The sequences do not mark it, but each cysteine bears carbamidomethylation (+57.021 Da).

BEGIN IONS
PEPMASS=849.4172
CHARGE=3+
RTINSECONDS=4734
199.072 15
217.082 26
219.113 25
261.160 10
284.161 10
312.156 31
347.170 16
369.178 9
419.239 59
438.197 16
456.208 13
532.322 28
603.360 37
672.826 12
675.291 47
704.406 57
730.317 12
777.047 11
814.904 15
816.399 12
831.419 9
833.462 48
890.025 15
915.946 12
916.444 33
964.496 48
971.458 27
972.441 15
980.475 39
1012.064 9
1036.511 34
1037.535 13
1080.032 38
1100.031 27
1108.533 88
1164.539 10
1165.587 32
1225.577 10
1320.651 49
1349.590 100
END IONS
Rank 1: ESIGSLQNGTHTPSTAMETAIPFR via the M+1 peak, 0.90
Calculated mass: 2544.2279 Da
Source protein: Poly(A) RNA polymerase, mitochondrial (MTPAP, Q9NVV4)
Order not fixed by the main ion series: E1-S2, L6-Q7, N8-T12, P13-A16, P22-R24
Assignments: 1108.533 = y21(2+); 419.239 = y3; 704.406 = y6; 1320.651 = y12; 833.462 = y7; 964.496 = y8; 1080.032 = y20(2+); 603.360 = y5; 1036.511 = y19(2+); 916.444 = y17(2+) M+1; 312.156 = b3-H2O; 532.322 = y4; 971.458 = y18-NH3(2+); 1100.031 = y21-NH3(2+); 217.082 = b2; 199.072 = b2-H2O; 456.208 = b5-H2O; 915.946 = y17(2+); 1225.577 = b12; 369.178 = b4-H2O

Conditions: The sample under study is from Homo sapiens. Sample details: strain: U2OS; extract: His10-SUMO-2 conjugate purification (denaturing). Enzymatic digestion was performed using trypsin. Note that fragmentation was by HCD.